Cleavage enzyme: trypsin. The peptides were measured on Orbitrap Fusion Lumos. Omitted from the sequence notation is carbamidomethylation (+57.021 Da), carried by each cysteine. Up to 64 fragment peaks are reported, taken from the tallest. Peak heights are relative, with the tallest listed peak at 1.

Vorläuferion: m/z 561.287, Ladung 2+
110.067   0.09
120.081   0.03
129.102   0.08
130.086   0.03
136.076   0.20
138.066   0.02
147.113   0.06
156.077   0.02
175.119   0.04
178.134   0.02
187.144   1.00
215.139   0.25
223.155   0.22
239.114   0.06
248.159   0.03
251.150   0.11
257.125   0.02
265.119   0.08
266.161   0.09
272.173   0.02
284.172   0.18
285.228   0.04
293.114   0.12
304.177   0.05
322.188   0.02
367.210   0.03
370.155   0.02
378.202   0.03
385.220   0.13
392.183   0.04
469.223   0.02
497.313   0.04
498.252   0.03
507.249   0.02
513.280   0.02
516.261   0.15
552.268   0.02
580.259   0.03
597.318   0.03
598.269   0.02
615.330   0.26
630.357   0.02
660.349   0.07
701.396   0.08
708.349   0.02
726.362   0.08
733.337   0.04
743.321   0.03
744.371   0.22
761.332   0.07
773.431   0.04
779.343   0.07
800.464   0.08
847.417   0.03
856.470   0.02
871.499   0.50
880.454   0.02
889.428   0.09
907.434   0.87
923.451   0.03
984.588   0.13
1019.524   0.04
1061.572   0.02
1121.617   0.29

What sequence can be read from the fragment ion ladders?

Converting the precursor at m/z 561.287 (2+) to neutral mass gives 1120.559 Da.

Take water plus a proton (19.018) as the start and read the y series from the C-terminus:
y1 147.113: +128.095 = K
y2 284.172: +137.059 = H
y3 385.220: +101.048 = T
y4 516.261: +131.041 = M
y5 615.330: +99.069 = V
y6 744.371: +129.041 = E
y7 907.434: +163.063 = Y
Going from the last y ion to the whole peptide (MH+): 214.13 = perhaps L/I + T (order unknown)

b-ion series, N-terminus onward, starting at 1.007 (a proton):
b2 215.139: +214.132 = perhaps L/I + T (order unknown)
b3 378.202: +163.063 = Y
b4 507.249: +129.047 = E

These steps get as far as <214.132>YEVMTHK, leaving the gaps open.

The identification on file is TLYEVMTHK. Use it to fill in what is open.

214.132 Da is TL, whose residues add up to 214.132.
Its calculated mass is 1120.559 Da, and the precursor gives 1120.559.

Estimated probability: 99%
Fragment matches:
129.102: y1-H2O
130.086: y1-NH3
136.076: Imm-Y
147.113: y1
187.144: a2
215.139: b2
239.114: TH internal
265.119: YE-CO internal
266.161: y2-H2O
284.172: y2
293.114: YE internal
367.210: y3-H2O
370.155: MTH internal
378.202: b3
385.220: y3
392.183: YEV internal
469.223: VMTH internal
498.252: y4-H2O
507.249: b4
516.261: y4
597.318: y5-H2O
615.330: y5
726.362: y6-H2O
744.371: y6
889.428: y7-H2O
907.434: y7